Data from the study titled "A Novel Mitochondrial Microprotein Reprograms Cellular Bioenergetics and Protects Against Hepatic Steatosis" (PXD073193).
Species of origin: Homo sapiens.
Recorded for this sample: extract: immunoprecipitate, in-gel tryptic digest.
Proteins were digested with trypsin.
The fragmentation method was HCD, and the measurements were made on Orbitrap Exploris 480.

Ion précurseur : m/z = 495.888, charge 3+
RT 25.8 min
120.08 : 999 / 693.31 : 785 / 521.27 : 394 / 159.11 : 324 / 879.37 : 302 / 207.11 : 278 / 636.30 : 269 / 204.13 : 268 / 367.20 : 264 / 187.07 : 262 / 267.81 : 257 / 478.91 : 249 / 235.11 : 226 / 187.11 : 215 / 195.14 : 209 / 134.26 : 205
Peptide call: FSVSGEGEGDAT[Dehydrated]YGK, 0.65 or FSVSGEGEGD[Dehydrated]ATYGK, 0.20
The doubt is over which residue is modified.
Taxon: Aequorea victoria; Observed mass: 1484.642 Da
Fragment matches (best match):
120.08 imm F
693.31 y7
521.27 y5
879.37 y9
207.11 a2
636.30 y6
204.13 y2
367.20 y3
187.07 GE internal
235.11 b2
187.11 y2-NH3